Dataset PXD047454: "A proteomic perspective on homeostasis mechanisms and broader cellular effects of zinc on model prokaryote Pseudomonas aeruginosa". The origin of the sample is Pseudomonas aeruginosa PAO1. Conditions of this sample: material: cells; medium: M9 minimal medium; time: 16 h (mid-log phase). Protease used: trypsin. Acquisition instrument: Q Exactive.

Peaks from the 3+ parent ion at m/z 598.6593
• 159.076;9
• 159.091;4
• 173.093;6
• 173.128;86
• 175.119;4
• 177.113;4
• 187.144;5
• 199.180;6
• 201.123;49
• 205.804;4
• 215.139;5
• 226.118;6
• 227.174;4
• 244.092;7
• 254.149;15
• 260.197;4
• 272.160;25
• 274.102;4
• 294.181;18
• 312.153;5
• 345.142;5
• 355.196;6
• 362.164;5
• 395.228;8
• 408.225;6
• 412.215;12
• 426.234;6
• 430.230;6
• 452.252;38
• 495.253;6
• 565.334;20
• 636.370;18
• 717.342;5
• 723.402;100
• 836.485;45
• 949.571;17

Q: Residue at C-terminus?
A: Lysine, symbol K.

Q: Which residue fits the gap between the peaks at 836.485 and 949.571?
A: Difference 113.086, in line with leucine or isoleucine (L/I) (residue mass 113.084).

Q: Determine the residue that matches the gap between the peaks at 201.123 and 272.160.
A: The observed gap, 71.037, agrees with the residue mass of alanine (A), 71.037.

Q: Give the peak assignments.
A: 294.18 = y(2) +FK; 395.23 = y(3) +T; 452.25 = y(4) +G; 565.33 = y(5) +L; 636.37 = y(6) +A; 723.40 = y(7) +S; 836.49 = y(8) +I; 949.57 = y(9) +L; 201.12 = b(2) +SL; 272.16 = b(3) +A; 717.34 = b(8); 254.15 = b(3)-18; 355.20 = b(4)-18; 426.23 = b(5)-18; 173.13 = a(2); 159.08 = internal-AS; 173.09 = internal-AT; 199.18 = internal-LI-28; 227.17 = internal-LI; 244.09 = internal-DQ; 274.10 = internal-SAD; 345.14 = internal-ASAD

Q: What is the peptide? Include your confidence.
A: SLATASADQLISALGTFK - near certain, 99%

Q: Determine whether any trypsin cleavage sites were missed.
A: There are none.

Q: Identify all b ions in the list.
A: b2, b3 and b8.